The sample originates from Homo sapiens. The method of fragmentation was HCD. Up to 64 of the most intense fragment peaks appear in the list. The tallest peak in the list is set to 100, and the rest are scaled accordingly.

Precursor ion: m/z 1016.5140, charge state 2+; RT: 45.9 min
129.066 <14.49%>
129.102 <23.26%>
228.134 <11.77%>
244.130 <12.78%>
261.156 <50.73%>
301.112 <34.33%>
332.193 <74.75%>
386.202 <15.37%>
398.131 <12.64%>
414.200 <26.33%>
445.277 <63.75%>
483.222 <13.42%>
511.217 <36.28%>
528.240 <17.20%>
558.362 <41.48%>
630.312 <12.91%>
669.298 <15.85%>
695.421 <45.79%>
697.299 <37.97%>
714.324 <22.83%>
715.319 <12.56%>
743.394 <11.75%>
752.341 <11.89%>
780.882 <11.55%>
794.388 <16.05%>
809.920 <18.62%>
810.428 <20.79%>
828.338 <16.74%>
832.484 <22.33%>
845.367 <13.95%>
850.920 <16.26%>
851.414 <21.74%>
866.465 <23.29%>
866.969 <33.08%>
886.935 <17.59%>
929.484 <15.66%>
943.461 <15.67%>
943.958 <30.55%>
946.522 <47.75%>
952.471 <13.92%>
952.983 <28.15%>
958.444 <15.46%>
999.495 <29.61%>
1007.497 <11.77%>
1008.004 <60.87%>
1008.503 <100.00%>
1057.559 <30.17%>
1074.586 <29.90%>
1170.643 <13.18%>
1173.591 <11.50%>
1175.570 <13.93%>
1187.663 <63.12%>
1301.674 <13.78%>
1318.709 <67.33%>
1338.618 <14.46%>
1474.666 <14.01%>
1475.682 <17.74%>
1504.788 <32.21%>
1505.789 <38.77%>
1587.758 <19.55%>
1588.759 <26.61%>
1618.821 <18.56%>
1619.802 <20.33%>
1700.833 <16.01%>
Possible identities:
1. GAGDLNWMLQNHHLLANK, firm, 99%
Mods: none
Chemical formula: C89H138N28O25S
Calculated monoisotopic mass: 2031.0109 Da
Precursor error: +1.3 ppm
Explained intensity: 84%
Backbone bonds with an ion: 15 of 17
Source protein: Beta-1,3-galactosyl-O-glycosyl-glycoprotein beta-1,6-N-acetylglucosaminyltransferase 3 (GCNT3, O95395)
Position in protein: 394-411
Taxon: Homo sapiens
Peak assignments:
* 129.066 = b2
* 129.102 = y1-H2O
* 228.134 = int LN
* 244.130 = y2-NH3
* 261.156 = y2
* 301.112 = b4
* 332.193 = y3
* 386.202 = a5
* 414.200 = b5
* 445.277 = y4
* 511.217 = b6-NH3
* 528.240 = b6
* 558.362 = y5
* 669.298 = b12++
* 695.421 = y6
* 697.299 = b7-NH3
* 714.324 = b7
* 794.388 = b14++
* 809.920 = y13++
* 810.428 = y13++ isotope
* 828.338 = b8-NH3
* 832.484 = y7
* 845.367 = b8
* 850.920 = b15++
* 866.465 = y14++
* 866.969 = y14++ isotope
* 929.484 = y8-NH3
* 943.461 = b17++
* 943.958 = y16-NH3++
* 946.522 = y8
* 952.471 = y16++
* 958.444 = b9
* 1007.497 = p-H2O++
* 1008.004 = p-NH3++
* 1008.503 = p-NH3++ isotope
* 1057.559 = y9-NH3
* 1074.586 = y9
* 1170.643 = y10-NH3
* 1187.663 = y10
* 1301.674 = y11-NH3
* 1318.709 = y11
* 1474.666 = b13
* 1504.788 = y12
* 1505.789 = y12 isotope
* 1587.758 = b14
* 1588.759 = b14 isotope
* 1618.821 = y13
* 1700.833 = b15